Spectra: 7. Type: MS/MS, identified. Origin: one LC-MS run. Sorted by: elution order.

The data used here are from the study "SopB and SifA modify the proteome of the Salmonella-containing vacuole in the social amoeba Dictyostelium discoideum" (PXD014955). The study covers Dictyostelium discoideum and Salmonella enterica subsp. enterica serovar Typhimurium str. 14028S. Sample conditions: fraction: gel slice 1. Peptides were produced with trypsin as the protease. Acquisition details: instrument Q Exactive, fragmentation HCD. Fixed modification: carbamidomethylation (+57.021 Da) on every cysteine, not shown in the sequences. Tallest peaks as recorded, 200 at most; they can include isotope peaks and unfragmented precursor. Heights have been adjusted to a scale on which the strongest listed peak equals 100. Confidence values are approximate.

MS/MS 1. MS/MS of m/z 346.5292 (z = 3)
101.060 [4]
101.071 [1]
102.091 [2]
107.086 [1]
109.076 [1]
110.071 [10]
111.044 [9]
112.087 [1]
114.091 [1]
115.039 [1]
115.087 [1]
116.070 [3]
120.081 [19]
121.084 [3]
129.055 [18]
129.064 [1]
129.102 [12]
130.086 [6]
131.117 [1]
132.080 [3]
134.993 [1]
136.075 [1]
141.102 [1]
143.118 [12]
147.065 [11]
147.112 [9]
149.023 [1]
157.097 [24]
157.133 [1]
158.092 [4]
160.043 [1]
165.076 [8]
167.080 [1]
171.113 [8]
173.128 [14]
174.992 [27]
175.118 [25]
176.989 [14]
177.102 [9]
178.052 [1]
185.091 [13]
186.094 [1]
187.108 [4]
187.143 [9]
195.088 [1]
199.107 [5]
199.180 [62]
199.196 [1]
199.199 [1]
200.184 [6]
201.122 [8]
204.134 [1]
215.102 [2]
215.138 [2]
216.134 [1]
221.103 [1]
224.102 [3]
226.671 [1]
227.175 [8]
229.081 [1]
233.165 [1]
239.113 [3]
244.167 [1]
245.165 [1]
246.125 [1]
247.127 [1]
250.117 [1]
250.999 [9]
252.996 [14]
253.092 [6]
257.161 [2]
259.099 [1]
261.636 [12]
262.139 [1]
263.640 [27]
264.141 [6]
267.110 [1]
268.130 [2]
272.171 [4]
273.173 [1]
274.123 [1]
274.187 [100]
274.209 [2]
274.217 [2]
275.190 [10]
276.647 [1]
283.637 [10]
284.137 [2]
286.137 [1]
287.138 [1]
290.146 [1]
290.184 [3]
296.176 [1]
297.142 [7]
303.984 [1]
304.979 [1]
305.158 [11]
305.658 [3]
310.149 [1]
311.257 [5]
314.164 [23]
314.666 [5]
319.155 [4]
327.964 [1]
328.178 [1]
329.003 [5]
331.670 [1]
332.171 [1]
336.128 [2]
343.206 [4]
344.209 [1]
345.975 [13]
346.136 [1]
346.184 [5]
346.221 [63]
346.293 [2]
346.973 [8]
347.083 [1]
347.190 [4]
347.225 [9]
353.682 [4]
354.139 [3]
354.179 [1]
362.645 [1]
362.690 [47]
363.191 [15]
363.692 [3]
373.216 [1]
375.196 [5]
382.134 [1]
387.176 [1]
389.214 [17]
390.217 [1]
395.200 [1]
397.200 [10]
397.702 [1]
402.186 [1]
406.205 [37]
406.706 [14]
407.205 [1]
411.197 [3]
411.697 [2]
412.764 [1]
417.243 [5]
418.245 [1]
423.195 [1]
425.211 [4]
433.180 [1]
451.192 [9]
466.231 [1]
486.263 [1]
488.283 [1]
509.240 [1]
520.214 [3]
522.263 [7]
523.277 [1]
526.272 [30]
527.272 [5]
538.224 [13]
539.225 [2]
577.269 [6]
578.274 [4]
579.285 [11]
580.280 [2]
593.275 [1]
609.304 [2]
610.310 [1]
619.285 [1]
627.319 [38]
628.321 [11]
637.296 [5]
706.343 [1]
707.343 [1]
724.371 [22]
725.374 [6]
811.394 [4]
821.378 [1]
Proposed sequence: LISPTHDVR
Reliability: 99%
PTMs: none; Monoisotopic mass: 1036.5665 Da; Cleavages seen: 7 of 8; Neutral mass: 1036.566 Da; Residues whose order the peaks leave open: none
Peak identities: 110.071 -> imm. H | 112.087 -> imm. R-NH3 | 157.097 -> int. SP-CO | 158.092 -> y1-NH3 | 167.080 -> int. SP-H2O | 171.113 -> int. PT-CO | 173.128 -> int. IS-CO | 175.118 -> y1 | 185.091 -> int. SP | 186.094 -> int. SP isotope | 187.108 -> int. DV-CO | 199.107 -> int. PT | 199.180 -> a2 | 200.184 -> a2 isotope | 201.122 -> int. IS | 215.102 -> int. DV | 221.103 -> int. TH-H2O | 227.175 -> b2 | 239.113 -> int. TH | 253.092 -> int. HD | 257.161 -> y2-NH3 | 263.640 -> y4^2+ | 264.141 -> y4^2+ isotope | 268.130 -> int. SPT-H2O | 274.187 -> y2 | 275.190 -> y2 isotope | 286.137 -> int. SPT | 305.158 -> y5-H2O^2+ | 305.658 -> y5-H2O^2+ isotope | 314.164 -> y5^2+ | 314.666 -> y5^2+ isotope | 336.128 -> int. THD-H2O | 353.682 -> y6-H2O^2+ | 354.139 -> int. THD | 354.179 -> y6-NH3^2+ | 362.690 -> y6^2+ | 363.191 -> y6^2+ isotope | 363.692 -> y6^2+ 2nd isotope | 389.214 -> y3 | 390.217 -> y3 isotope | 397.200 -> y7-H2O^2+ | 397.702 -> y7-H2O^2+ isotope | 406.205 -> y7^2+ | 406.706 -> y7^2+ isotope | 407.205 -> y7^2+ 2nd isotope | 423.195 -> int. SPTH | 451.192 -> int. PTHD | 509.240 -> y4-NH3 | 526.272 -> y4 | 527.272 -> y4 isotope | 609.304 -> y5-H2O | 610.310 -> y5-H2O isotope | 627.319 -> y5 | 628.321 -> y5 isotope | 724.371 -> y6 | 725.374 -> y6 isotope

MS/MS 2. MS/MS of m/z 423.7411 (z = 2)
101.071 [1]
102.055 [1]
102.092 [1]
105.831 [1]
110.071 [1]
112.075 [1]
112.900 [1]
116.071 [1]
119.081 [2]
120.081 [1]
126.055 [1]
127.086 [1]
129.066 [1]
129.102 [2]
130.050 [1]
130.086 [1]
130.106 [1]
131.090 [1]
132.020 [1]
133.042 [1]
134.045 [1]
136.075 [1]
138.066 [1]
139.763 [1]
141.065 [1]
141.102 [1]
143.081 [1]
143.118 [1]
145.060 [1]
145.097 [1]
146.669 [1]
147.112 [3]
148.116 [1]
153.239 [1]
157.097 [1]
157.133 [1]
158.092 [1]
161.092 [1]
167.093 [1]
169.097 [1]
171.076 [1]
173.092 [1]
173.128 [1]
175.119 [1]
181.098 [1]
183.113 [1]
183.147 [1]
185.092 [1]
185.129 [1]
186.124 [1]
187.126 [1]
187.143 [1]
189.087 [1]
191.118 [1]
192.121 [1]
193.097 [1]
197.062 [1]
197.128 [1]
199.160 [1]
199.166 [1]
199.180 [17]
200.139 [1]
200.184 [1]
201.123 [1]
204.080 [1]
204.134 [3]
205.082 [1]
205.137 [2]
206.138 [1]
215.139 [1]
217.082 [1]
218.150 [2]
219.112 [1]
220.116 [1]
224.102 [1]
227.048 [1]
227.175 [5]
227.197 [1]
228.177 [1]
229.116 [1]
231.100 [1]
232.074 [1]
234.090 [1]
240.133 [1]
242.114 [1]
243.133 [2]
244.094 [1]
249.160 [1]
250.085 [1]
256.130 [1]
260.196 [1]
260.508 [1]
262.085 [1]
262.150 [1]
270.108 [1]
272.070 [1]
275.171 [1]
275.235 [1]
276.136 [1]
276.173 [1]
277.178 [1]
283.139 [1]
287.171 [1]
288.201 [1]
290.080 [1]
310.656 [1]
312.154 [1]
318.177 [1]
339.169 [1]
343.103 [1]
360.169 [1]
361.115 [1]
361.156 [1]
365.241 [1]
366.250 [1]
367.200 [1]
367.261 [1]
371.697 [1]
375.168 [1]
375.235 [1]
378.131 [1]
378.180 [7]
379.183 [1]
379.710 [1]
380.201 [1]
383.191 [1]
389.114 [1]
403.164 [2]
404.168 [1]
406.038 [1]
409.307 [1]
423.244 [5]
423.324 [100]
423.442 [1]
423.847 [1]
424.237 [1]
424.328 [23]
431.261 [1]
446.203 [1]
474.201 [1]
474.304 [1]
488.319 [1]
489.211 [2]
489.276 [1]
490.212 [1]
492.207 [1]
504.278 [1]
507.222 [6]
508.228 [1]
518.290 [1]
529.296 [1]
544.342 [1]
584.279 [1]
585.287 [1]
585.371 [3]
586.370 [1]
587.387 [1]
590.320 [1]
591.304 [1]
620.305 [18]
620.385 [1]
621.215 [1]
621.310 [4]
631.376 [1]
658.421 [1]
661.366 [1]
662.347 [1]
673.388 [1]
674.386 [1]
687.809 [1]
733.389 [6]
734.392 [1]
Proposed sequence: LLIECAK
Reliability: 99%
PTMs: only the fixed ones; Monoisotopic mass: 845.4681 Da; Cleavages seen: 6 of 6; Neutral mass: 845.468 Da; Residues whose order the peaks leave open: none
Peak identities: 102.055 -> imm. E | 129.102 -> y1-H2O | 130.086 -> y1-NH3 | 130.106 -> y1-H2O isotope | 131.090 -> y1-NH3 isotope | 133.042 -> imm. C(cam) | 134.045 -> imm. C(cam) isotope | 147.112 -> y1 | 148.116 -> y1 isotope | 199.180 -> a2 | 200.139 -> y2-H2O | 200.184 -> a2 isotope | 201.123 -> y2-NH3 | 204.080 -> int. CA-CO | 215.139 -> int. IE-CO | 218.150 -> y2 | 227.175 -> b2 | 228.177 -> b2 isotope | 232.074 -> int. CA | 243.133 -> int. IE | 262.085 -> int. EC-CO | 272.070 -> int. EC-H2O | 290.080 -> int. EC | 310.656 -> y5^2+ | 343.103 -> int. ECA-H2O | 360.169 -> y3-H2O | 361.115 -> int. ECA | 361.156 -> y3-NH3 | 367.200 -> y6^2+ | 378.180 -> y3 | 379.183 -> y3 isotope | 403.164 -> int. IEC | 404.168 -> int. IEC isotope | 474.201 -> int. IECA | 489.211 -> y4-H2O | 490.212 -> y4-H2O isotope | 507.222 -> y4 | 508.228 -> y4 isotope | 620.305 -> y5 | 621.310 -> y5 isotope | 733.389 -> y6 | 734.392 -> y6 isotope

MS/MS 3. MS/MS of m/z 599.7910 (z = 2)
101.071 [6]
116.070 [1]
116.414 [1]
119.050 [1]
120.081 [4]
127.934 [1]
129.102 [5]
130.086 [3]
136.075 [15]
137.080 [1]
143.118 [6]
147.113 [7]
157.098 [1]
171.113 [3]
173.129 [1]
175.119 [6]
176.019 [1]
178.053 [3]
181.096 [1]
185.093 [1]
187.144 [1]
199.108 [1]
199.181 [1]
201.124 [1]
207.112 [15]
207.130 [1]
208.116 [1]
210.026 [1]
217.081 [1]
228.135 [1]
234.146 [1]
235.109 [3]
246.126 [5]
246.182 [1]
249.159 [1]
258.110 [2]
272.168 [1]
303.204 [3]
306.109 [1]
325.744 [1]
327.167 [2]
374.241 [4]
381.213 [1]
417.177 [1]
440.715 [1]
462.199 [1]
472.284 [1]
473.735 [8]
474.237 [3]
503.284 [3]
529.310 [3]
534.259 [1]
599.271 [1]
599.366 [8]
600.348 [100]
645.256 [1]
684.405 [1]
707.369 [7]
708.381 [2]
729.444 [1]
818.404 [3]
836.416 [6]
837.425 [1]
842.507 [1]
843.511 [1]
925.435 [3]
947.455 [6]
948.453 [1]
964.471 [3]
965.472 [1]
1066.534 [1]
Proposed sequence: AYQEGFEAGVK
Reliability: 99%
PTMs: none; Monoisotopic mass: 1197.5666 Da; Cleavages seen: 8 of 10; Neutral mass: 1197.567 Da; Residues whose order the peaks leave open: A1-Y2, G5-F6
Peak identities: 101.071 -> imm. Q | 120.081 -> imm. F | 129.102 -> y1-H2O | 130.086 -> y1-NH3 | 136.075 -> imm. Y | 137.080 -> imm. Y isotope | 147.113 -> y1 | 157.098 -> int. GV | 207.112 -> a2 | 208.116 -> a2 isotope | 228.135 -> int. AGV | 235.109 -> b2 | 246.182 -> y2 | 258.110 -> int. QE | 303.204 -> y3 | 374.241 -> y4 | 462.199 -> int. QEGF | 473.735 -> y9-H2O^2+ | 474.237 -> y9-H2O^2+ isotope | 503.284 -> y5 | 707.369 -> y7 | 818.404 -> y8-H2O | 836.416 -> y8 | 837.425 -> y8 isotope | 947.455 -> y9-NH3 | 948.453 -> y9-NH3 isotope | 964.471 -> y9 | 965.472 -> y9 isotope

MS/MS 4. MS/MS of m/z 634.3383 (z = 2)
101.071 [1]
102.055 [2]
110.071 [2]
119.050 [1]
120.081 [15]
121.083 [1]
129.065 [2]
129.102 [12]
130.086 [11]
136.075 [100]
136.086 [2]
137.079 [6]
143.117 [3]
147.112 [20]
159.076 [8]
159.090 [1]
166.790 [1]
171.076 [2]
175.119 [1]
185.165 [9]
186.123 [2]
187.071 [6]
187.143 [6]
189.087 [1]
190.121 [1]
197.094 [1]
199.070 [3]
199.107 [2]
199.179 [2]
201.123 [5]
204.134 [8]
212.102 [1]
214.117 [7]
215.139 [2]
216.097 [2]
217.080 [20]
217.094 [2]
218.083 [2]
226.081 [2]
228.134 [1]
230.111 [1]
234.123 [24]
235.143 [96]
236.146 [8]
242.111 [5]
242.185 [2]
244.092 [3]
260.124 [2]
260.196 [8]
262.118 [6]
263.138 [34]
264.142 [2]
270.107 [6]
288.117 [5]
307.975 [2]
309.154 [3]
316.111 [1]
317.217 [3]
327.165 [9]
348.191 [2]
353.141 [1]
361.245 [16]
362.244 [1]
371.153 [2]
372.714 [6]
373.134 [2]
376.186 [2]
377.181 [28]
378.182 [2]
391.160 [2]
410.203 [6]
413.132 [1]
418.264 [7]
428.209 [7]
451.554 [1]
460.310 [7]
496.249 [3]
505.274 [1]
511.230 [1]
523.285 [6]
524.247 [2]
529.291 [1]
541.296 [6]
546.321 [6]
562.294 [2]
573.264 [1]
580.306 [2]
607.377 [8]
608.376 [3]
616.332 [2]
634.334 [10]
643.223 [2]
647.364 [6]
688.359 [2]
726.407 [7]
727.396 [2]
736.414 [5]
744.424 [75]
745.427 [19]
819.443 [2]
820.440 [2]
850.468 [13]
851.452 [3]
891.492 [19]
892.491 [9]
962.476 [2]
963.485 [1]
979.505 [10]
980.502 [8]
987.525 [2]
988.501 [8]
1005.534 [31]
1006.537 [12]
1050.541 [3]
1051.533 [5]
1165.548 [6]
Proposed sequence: YVNFPTQTLGK
Reliability: 99%
PTMs: none; Monoisotopic mass: 1266.6608 Da; Cleavages seen: 8 of 10; Neutral mass: 1266.662 Da; Residues whose order the peaks leave open: Y1-V2, P5-T6
Peak identities: 101.071 -> imm. Q | 120.081 -> imm. F | 121.083 -> imm. F isotope | 129.102 -> y1-H2O | 130.086 -> y1-NH3 | 136.075 -> imm. Y | 137.079 -> imm. Y isotope | 147.112 -> y1 | 186.123 -> y2-H2O | 187.143 -> int. TL-CO | 199.107 -> int. PT | 204.134 -> y2 | 212.102 -> int. TQ-H2O | 214.117 -> int. VN | 215.139 -> int. TL | 230.111 -> int. TQ | 234.123 -> int. NF-CO | 235.143 -> a2 | 236.146 -> a2 isotope | 262.118 -> int. NF | 263.138 -> b2 | 264.142 -> b2 isotope | 309.154 -> int. PTQ-H2O | 317.217 -> y3 | 327.165 -> int. PTQ | 372.714 -> y7^2+ | 377.181 -> b3 | 378.182 -> b3 isotope | 418.264 -> y4 | 428.209 -> int. PTQT | 524.247 -> b4 | 529.291 -> y5-NH3 | 541.296 -> int. PTQTL | 546.321 -> y5 | 634.334 -> parent^2+ | 726.407 -> y7-H2O | 727.396 -> y7-NH3 | 744.424 -> y7 | 745.427 -> y7 isotope | 891.492 -> y8 | 892.491 -> y8 isotope | 987.525 -> y9-H2O | 988.501 -> y9-NH3 | 1005.534 -> y9 | 1006.537 -> y9 isotope

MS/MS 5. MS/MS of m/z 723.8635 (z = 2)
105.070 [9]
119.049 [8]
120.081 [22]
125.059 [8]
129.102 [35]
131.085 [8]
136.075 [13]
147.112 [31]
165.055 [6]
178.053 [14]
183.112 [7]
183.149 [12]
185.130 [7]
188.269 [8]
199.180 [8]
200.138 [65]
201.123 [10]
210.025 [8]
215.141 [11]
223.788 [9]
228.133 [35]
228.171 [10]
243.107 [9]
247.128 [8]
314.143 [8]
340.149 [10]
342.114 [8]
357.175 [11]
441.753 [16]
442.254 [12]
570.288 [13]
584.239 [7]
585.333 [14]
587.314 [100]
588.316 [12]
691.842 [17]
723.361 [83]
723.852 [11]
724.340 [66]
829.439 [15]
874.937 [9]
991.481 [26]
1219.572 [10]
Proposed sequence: NLENFEIPANASK
Reliability: 90%
PTMs: none; Monoisotopic mass: 1445.7151 Da; Cleavages seen: 5 of 12; Neutral mass: 1445.712 Da; Residues whose order the peaks leave open: N1-L2, N4-F5, E6-I7, P8-S12
Peak identities: 120.081 -> imm. F | 129.102 -> y1-H2O | 147.112 -> y1 | 200.138 -> a2 | 228.133 -> b2 | 340.149 -> b3-NH3 | 357.175 -> b3 | 570.288 -> y6-NH3 | 587.314 -> y6 | 588.316 -> y6 isotope | 829.439 -> y8

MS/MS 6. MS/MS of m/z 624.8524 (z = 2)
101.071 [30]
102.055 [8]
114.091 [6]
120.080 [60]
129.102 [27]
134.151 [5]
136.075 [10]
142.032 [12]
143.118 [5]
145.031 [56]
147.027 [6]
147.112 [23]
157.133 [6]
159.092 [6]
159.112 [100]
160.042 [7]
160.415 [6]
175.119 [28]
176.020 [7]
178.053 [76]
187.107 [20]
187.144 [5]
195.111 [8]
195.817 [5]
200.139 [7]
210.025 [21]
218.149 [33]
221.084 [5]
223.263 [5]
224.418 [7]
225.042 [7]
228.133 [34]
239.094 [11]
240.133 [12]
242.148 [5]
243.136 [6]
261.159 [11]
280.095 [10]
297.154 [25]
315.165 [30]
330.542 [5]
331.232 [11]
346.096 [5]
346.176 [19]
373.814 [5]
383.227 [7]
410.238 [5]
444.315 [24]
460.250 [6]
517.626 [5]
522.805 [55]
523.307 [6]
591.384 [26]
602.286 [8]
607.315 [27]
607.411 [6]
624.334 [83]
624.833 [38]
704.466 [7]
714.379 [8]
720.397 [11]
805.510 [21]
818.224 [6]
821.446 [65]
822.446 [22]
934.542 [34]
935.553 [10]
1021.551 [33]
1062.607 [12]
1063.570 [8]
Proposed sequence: INSITIFGIDR
Reliability: 99%
PTMs: none; Monoisotopic mass: 1247.6874 Da; Cleavages seen: 7 of 10; Neutral mass: 1247.690 Da; Residues whose order the peaks leave open: I1-N2, G8-D10
Peak identities: 120.080 -> imm. F | 175.119 -> y1 | 200.139 -> a2 | 228.133 -> b2 | 297.154 -> b3-H2O | 315.165 -> b3 | 410.238 -> b4-H2O | 460.250 -> y4 | 607.315 -> y5 | 720.397 -> y6 | 821.446 -> y7 | 822.446 -> y7 isotope | 934.542 -> y8 | 935.553 -> y8 isotope | 1021.551 -> y9

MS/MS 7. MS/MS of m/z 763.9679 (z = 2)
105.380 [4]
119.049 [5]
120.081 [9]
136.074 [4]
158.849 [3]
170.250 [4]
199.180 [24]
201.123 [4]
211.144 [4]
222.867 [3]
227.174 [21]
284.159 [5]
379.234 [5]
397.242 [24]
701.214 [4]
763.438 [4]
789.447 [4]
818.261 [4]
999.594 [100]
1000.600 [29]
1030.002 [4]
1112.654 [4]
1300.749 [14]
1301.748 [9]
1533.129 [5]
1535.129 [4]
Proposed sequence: IISTLPIQLPYIR
Reliability: 90%
PTMs: none; Monoisotopic mass: 1525.9232 Da; Cleavages seen: 3 of 12; Neutral mass: 1525.921 Da; Residues whose order the peaks leave open: S3-L5, P6-I7, Q8-R13
Peak identities: 136.074 -> imm. Y | 199.180 -> a2 | 201.123 -> int. IS | 211.144 -> int. LP | 227.174 -> b2 | 397.242 -> b4-H2O | 789.447 -> y6 | 999.594 -> y8 | 1000.600 -> y8 isotope | 1300.749 -> y11 | 1301.748 -> y11 isotope